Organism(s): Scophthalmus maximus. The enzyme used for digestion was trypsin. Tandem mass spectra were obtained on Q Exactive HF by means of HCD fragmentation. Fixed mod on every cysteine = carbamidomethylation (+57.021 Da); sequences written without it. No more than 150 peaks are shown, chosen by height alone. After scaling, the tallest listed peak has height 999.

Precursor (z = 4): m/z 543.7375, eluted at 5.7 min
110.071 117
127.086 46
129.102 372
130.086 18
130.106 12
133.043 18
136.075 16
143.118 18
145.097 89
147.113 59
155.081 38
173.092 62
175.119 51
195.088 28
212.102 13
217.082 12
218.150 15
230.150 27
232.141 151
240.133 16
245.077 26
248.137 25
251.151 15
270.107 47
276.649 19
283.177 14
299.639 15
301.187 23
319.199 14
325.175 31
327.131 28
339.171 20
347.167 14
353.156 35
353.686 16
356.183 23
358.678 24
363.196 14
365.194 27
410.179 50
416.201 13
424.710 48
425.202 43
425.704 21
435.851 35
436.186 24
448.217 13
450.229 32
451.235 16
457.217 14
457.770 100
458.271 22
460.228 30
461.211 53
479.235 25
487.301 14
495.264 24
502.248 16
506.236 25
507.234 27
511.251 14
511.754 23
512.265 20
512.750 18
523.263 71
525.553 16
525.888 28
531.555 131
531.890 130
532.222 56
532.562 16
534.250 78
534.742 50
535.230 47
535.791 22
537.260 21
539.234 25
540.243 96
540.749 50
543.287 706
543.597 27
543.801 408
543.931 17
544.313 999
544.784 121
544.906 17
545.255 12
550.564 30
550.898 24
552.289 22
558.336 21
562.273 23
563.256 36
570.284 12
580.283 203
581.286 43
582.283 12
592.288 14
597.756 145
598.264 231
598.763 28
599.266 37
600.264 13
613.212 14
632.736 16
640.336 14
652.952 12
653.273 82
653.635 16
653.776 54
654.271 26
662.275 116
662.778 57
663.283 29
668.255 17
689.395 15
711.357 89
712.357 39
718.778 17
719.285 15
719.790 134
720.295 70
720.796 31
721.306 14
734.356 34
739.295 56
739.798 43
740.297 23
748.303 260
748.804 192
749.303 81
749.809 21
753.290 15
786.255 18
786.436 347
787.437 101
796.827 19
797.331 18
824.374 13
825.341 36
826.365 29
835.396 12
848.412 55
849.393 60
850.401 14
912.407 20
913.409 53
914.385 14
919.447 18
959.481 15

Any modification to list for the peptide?
Nope.

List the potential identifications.
TNHGLGPGDEDCAHLHNDGR
Estimated confidence: 99%

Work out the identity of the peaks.
immonium H = 110.071, internal GP-CO = 127.086, immonium C(cam) = 133.043, internal GP = 155.081, y1 = 175.119, internal HG = 195.088, internal GPG = 212.102, internal DE-CO = 217.082, y2 = 232.141, internal DE = 245.077, internal HL = 251.151, internal PGD = 270.107, y5 2+ = 299.639, internal GPGD = 327.131, b7 2+ = 339.171, y3 = 347.167, b3 = 353.156, y6 2+ = 356.183, b8-H2O 2+ = 358.678, internal LHN = 365.194, b4 = 410.179, y7-NH3 2+ = 416.201, y7 2+ = 424.710, b9 2+ = 425.202, b9 2+ 13C = 425.704, y8 2+ = 460.228, y4 = 461.211, a5 = 495.264, internal HLHN = 502.248, b5-NH3 = 506.236, b5 = 523.263, b15 3+ = 525.553, b15 3+ 13C = 525.888, y14 3+ = 531.555, y14 3+ 13C = 531.890, y14 3+ 13C2 = 532.222, y14 3+ 13C3 = 532.562, precursor-H2O 4+ = 539.234, y9 2+ = 540.243, y9 2+ 13C = 540.749, y15 3+ = 550.564, y15 3+ 13C = 550.898, a6 = 552.289, b6-H2O = 562.273, b6-NH3 = 563.256, b6 = 580.283, b6 13C = 581.286, y10 2+ = 597.756, y5 = 598.264, y5 13C = 599.266, y5 13C2 = 600.264, y18 3+ = 652.952, y11-H2O 2+ = 653.273, y11-H2O 2+ 13C = 653.776, y11 2+ = 662.275, y11 2+ 13C = 662.778, y11 2+ 13C2 = 663.283, y6 = 711.357, y6 13C = 712.357, y12 2+ = 719.790, y12 2+ 13C = 720.295, y12 2+ 13C2 = 720.796, b8 = 734.356, y13-H2O 2+ = 739.295, y13-H2O 2+ 13C = 739.798, y13-H2O 2+ 13C2 = 740.297, y13 2+ = 748.303, y13 2+ 13C = 748.804, y13 2+ 13C2 = 749.303, y13 2+ 13C3 = 749.809, y14 2+ = 796.827, y14 2+ 13C = 797.331, y15 2+ = 825.341, y7 = 848.412, b9 = 849.393, b9 13C = 850.401, y8 = 919.447

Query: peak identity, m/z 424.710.
For m/z 424.710, the assignment is y7 2+: the last 7 residues (HLHNDGR), charge 2+.

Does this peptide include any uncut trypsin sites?
Zero missed sites.

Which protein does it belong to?
C-type lectin domain-containing protein (F2P81_017992, A0A6A4S713), residues 490 to 509; number of other genes with the same peptide: 2.

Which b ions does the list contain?
b3, b4, b5, b6, b7, b8, b9 and b15.